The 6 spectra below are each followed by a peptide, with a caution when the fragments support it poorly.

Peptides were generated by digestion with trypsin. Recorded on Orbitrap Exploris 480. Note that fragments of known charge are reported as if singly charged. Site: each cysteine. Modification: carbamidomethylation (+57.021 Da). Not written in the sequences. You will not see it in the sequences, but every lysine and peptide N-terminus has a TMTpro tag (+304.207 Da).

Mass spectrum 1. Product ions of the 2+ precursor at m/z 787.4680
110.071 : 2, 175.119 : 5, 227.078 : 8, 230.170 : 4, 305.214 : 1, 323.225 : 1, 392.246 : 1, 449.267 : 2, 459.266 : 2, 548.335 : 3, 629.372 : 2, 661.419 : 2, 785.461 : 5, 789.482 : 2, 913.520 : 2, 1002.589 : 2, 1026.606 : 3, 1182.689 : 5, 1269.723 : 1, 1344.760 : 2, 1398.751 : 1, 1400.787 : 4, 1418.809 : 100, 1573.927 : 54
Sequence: SGVLQGVGIGAGVR (prob. 0.99)
Fragment ions: [(175.119, "y1 +R"), (459.266, "y5"), (629.372, "y7 +GI"), (785.461, "y9 +GV"), (913.520, "y10 +Q"), (1026.606, "y11 +L"), (1182.689, "y13 +GV"), (392.246, "b1 +S"), (449.267, "b2 +G"), (548.335, "b3 +V"), (661.419, "b4 +L"), (789.482, "b5 +Q"), (1002.589, "b8 +GVG"), (1573.927, "precursor"), (305.214, "cleaved tag")]

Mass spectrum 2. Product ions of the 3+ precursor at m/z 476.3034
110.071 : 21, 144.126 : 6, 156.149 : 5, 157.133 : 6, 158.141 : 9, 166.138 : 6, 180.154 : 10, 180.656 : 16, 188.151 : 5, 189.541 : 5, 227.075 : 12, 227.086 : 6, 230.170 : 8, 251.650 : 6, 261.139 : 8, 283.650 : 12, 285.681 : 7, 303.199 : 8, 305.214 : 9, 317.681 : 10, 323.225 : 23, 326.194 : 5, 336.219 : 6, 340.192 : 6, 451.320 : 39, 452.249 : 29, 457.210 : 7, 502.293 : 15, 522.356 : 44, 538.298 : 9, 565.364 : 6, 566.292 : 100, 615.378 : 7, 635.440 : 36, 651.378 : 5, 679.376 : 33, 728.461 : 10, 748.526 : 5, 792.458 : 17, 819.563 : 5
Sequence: M[+15.9949]NLILAK (prob. 0.35) or M[+15.9949]NILIAK (prob. 0.30) or M[+15.9949]NLLIAK (prob. 0.30)
Mass alone cannot separate the I and L versions.
Fragment ions, taking the likeliest candidate: [(451.320, "y1 +K"), (522.356, "y2 +A"), (635.440, "y3 +L"), (748.526, "y4 +I"), (452.249, "b1 +M[+15.9949]"), (566.292, "b2 +N"), (679.376, "b3 +L"), (792.458, "b4 +I"), (502.293, "b2-CH4SO"), (615.378, "b3-CH4SO"), (728.461, "b4-CH4SO"), (538.298, "a2"), (651.378, "a3"), (305.214, "cleaved tag")]

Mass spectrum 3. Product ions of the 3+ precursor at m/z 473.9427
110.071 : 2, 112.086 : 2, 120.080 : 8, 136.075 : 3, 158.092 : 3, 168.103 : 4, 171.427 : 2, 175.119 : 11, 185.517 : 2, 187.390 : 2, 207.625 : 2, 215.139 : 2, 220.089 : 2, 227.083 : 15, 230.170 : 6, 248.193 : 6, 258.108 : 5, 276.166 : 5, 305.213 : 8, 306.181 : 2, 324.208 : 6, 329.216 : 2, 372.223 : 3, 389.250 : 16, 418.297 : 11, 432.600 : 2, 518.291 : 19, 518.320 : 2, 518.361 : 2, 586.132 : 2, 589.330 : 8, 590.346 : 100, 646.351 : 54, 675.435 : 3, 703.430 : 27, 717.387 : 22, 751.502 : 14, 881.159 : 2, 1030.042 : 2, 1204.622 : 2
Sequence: IGDLAGAELTR (prob. 0.99)
Fragment ions: [(175.119, "y1 +R"), (276.166, "y2 +T"), (389.250, "y3 +L"), (518.291, "y4 +E"), (589.330, "y5 +A"), (646.351, "y6 +G"), (717.387, "y7 +A"), (418.297, "b1 +I"), (590.346, "b3 +GD"), (703.430, "b4 +L"), (158.092, "y1-NH3"), (372.223, "y3-NH3"), (675.435, "a4"), (215.139, "int LT"), (258.108, "int GAE"), (112.086, "imm. R-NH3"), (305.213, "cleaved tag")]

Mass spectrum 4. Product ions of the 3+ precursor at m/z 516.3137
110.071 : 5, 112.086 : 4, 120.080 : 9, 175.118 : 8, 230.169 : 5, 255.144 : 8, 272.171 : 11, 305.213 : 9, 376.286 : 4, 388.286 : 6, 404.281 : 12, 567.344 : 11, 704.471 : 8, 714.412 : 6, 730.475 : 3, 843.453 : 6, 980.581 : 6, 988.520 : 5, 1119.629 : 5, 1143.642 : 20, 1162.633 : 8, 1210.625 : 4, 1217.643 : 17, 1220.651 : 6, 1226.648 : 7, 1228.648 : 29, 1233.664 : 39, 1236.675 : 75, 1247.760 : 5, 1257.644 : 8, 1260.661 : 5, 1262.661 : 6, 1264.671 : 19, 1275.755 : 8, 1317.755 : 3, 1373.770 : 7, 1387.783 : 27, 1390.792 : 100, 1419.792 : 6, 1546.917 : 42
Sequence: VYFEKPR (prob. 0.99)
Fragment ions: [(175.118, "y1 +R"), (272.171, "y2 +P"), (704.471, "y3 +K"), (980.581, "y5 +FE"), (1143.642, "y6 +Y"), (404.281, "b1 +V"), (567.344, "b2 +Y"), (714.412, "b3 +F"), (843.453, "b4 +E"), (1275.755, "b5 +K"), (255.144, "y2-NH3"), (376.286, "a1"), (1247.760, "a5"), (1546.917, "precursor"), (112.086, "imm. R-NH3"), (120.080, "imm. F"), (305.213, "cleaved tag")]

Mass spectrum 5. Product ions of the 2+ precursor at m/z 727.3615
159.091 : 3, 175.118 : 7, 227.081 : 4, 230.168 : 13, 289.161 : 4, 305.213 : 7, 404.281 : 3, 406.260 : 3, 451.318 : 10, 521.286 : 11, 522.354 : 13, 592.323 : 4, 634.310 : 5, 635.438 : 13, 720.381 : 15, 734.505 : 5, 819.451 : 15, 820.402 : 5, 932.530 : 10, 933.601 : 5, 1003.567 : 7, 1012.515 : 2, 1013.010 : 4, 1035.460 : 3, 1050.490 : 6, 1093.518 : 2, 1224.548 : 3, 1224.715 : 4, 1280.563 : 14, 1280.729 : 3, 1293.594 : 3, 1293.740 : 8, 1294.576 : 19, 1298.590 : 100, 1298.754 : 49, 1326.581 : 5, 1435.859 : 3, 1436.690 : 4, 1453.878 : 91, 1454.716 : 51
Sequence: NGTNELCWR (prob. 0.90)
Fragment ions: [(175.118, "y1 +R"), (634.310, "y4 +LCW"), (1035.460, "y8"), (820.402, "b5"), (1093.518, "b7 +LC"), (159.091, "imm. W"), (305.213, "cleaved tag")]

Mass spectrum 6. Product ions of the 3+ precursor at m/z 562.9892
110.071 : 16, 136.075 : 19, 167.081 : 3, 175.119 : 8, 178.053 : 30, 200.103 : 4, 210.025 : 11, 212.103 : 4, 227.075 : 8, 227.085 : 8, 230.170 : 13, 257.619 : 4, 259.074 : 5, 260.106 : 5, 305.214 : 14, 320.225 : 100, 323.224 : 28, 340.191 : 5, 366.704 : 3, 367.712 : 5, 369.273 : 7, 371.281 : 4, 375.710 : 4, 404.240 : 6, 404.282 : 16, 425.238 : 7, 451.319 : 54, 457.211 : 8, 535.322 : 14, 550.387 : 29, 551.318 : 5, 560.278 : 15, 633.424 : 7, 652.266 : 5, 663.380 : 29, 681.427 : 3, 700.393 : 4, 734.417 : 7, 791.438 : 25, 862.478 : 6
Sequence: VMQAGAQM[+15.9949]VK (prob. 0.99)
Fragment ions: [(451.319, "y1 +K"), (550.387, "y2 +V"), (404.282, "b1 +V"), (535.322, "b2 +M"), (663.380, "b3 +Q"), (734.417, "b4 +A"), (791.438, "b5 +G"), (862.478, "b6 +A"), (633.424, "y3-CH4SO"), (200.103, "int AGA"), (305.214, "cleaved tag")]